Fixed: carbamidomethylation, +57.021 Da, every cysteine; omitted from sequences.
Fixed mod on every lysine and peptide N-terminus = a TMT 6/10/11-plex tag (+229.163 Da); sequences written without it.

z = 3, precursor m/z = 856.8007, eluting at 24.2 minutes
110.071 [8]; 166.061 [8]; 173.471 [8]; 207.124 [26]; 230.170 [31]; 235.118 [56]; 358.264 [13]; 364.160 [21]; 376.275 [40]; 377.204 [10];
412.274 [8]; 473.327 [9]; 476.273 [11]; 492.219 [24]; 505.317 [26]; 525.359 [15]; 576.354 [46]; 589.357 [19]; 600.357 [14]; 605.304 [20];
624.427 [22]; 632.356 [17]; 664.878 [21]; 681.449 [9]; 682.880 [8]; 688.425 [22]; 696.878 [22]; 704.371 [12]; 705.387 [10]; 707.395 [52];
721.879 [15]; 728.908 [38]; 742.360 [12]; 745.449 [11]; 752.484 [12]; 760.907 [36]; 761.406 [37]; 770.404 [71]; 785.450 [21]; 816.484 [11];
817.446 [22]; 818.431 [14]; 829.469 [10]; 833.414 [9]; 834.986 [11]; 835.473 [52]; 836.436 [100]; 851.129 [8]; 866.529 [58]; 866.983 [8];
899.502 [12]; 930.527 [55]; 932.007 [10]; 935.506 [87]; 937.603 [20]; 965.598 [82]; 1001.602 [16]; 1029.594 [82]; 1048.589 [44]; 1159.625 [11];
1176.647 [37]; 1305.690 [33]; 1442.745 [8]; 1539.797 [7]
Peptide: M[+15.9949]VLVGAGGVPHEQLVEMAEK
Certainty: high
Modified residues: oxidation on M1 | Formula: C107[13C]8H192N26[15N]2O33S2 | Calculated mass: 2567.3857 Da | Share of listed intensity explained: 87% | Backbone bonds with an ion: 18 of 19 | Protein's organism: Chaetomium thermophilum | Stretches of unproven order: none
Peak annotations: y1 (376.275); y2 (505.317); y3 (576.354); y4 (707.395); y5 (836.436); y6 (935.506); y7 (1048.589); y8 (1176.647); y9 (1305.690); y10 (1442.745); y10++ (721.879); y11 (1539.797); y11++ (770.404); b1 (377.204); b2 (476.273); b3 (589.357); b4 (688.425); b5 (745.449); b6 (816.484); b8 (930.527); b9 (1029.594); b11++ (632.356); b12++ (696.878); b13++ (760.907); b14++ (817.446); b15++ (866.983); y1-H2O (358.264); y5-H2O (818.431); y8-NH3 (1159.625); b2-CH4SO (412.274); b3-CH4SO (525.359); b4-CH4SO (624.427); b5-CH4SO (681.449); b6-CH4SO (752.484); b8-CH4SO (866.529); b9-CH4SO (965.598); a9 (1001.602); precursor-CH4SO+++ (835.473); precursor-NH3+++ (851.129); internal-PH-CO (207.124); internal-PH (235.118); internal-PHE (364.160); internal-PHEQ (492.219); internal-PHEQL (605.304); internal-PHEQLV (704.371); imm H (110.071); intact tag (230.170); b13++ isotope (761.406)

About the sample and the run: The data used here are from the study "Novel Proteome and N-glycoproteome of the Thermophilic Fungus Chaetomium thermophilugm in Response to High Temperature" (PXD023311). Derived from Thermochaetoides thermophila. The sample: strain: CGMCC 3.17990; material: mycelium; medium: CCM medium; time: 3 days growth; temperature: 30, 50 and 55 °C mixed in one TMT set; fraction: 17. Digest: trypsin. Which instrument and fragmentation? Q Exactive Plus and HCD.